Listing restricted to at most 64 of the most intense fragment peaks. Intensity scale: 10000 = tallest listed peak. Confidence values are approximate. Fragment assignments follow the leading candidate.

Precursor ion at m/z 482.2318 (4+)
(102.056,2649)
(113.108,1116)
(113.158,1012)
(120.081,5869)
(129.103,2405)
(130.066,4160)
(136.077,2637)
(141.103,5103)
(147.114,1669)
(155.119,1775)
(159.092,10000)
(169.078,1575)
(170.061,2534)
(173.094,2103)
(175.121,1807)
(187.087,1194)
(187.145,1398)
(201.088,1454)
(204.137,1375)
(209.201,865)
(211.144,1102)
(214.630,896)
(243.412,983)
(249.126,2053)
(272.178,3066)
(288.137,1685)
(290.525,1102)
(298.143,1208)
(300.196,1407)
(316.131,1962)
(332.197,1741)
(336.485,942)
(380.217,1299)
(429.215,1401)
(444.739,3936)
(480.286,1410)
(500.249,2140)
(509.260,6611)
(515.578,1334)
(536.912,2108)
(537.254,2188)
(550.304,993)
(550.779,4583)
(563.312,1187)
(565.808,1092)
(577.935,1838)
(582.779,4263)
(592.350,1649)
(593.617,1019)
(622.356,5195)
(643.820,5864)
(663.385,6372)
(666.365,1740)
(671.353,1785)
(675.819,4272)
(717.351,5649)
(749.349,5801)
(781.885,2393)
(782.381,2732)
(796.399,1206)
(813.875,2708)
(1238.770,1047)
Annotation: 159.092 is W immonium; 509.260 is y8++; 120.081 is F immonium; 643.820 is y10-CH4SO++; 749.349 is y11++; 717.351 is y11-CH4SO++; 550.779 is y9-CH4SO++; 675.819 is y10++; 582.779 is y9++; 444.739 is y7++; 272.178 is a2; 813.875 is y12++; 102.056 is E immonium; 175.121 is y1; 429.215 is b3; 380.217 is y6++
Call: IWEFWM(+15.99)EEGKNRER, 0.99
PTMs: oxidation on M6
Precursor mass error: +4.7 ppm
Cleavages seen: 8 of 13
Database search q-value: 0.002

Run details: Sample origin: Desulfofundulus sp. TPOSR. The sample: strain: TPOSR (DSM 110707); genome: GCF_011393055.1; material: cells; treatment: lactate (20 mM) as electron donor; time: mid-exponential phase. Proteins were subjected to digestion with trypsin. Instrument: Orbitrap Exploris 480, HCD.